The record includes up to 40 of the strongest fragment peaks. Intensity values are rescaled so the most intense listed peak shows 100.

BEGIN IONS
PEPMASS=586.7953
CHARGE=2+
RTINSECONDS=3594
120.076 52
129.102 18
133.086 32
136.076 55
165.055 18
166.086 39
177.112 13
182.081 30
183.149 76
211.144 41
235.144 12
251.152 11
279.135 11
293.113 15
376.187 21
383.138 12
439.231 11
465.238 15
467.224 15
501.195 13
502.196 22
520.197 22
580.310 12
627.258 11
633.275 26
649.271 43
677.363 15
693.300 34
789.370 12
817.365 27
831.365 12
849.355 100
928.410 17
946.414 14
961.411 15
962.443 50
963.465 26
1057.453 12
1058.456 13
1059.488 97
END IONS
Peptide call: LPITDLHCGFG (0.99)
PTMs: none
Calculated mass: 1171.5696 Da
Intensity explained: 42%
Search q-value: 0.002
From protein: WD repeat-containing protein 18 (WDR18, Q9BV38)
Position in protein: 173-183
Protein's organism: Homo sapiens
Ions assigned: 183.149 [a2], 211.144 [b2], 383.138 [y4], 467.224 [int TDLH], 520.197 [y5], 633.275 [y6], 677.363 [int PITDLH], 849.355 [y8], 962.443 [y9], 1059.488 [y10]

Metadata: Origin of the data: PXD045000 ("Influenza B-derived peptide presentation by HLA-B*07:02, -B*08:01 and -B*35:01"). The sample was obtained from Homo sapiens. Experimental condition: strain: C1R.B*35:01; material: B-lymphoblastoid cells; genotype: transfected with HLA-B*35:01; treatment: uninfected; extract: HLA class I peptides immunopurified with W6/32 antibody; fraction: pool 9. No enzymatic digestion preceded the measurement of these peptides. MS instrument: Q Exactive.